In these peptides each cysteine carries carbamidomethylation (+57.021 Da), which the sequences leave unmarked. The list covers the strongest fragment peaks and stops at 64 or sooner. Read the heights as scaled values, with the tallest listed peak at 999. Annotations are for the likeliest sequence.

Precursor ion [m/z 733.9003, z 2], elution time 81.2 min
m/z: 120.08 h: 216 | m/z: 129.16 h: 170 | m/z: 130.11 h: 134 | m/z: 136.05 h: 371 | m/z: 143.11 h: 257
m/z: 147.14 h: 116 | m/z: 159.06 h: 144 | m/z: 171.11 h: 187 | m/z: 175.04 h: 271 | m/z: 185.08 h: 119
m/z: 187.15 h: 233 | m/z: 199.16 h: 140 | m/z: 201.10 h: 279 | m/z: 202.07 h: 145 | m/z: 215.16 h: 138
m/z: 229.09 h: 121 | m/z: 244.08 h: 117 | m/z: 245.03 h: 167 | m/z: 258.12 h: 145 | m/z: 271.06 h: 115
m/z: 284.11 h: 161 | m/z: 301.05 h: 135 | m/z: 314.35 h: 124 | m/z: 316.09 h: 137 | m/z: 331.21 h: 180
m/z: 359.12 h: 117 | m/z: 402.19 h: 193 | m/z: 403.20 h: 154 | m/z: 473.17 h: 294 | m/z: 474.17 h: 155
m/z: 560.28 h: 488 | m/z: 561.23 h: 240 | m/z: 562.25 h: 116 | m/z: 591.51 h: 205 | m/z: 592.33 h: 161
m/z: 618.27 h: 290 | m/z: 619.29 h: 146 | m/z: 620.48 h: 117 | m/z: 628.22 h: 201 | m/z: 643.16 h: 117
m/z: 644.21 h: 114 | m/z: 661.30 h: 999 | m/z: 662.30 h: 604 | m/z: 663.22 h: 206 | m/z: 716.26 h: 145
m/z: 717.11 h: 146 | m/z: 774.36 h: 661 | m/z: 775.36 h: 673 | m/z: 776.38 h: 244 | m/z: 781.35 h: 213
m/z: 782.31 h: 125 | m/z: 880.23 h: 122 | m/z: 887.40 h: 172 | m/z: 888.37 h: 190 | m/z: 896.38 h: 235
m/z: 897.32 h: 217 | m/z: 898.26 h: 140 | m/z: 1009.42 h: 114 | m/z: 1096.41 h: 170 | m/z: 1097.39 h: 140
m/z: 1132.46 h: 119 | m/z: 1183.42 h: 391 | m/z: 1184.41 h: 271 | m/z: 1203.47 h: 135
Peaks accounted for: 120.08 (imm. F); 136.05 (imm. Y); 143.11 (a_2); 147.14 (y_1); 171.11 (b_2); 284.11 (b_3); 618.27 (y_5); 619.29 (y_5 iso1); 781.35 (y_6); 782.31 (y_6 iso1); 896.38 (y_7); 1009.42 (y_8); 1096.41 (y_9); 1097.39 (y_9 iso1); 1183.42 (y_10); 1184.41 (y_10 iso1)
Peptide: GIISSIDYPNFLK
Est. probability: 99%
Molecular formula: C69H107N15O20
Theoretical neutral mass: 1465.7817 Da
Precursor mass error: +3.0 ppm
Bond coverage: 8 of 12
Protein: HMG box domain-containing protein (A0A913X4K5)

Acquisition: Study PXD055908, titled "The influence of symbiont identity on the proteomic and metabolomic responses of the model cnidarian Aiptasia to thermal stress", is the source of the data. The sample was obtained from Exaiptasia diaphana. Conditions of this sample: material: host tissue fraction (symbionts removed). The proteins were cleaved with trypsin. Note that the data were acquired on Orbitrap Fusion Lumos with HCD fragmentation. Low-resolution MS/MS; allow 0.5 m/z on fragment masses.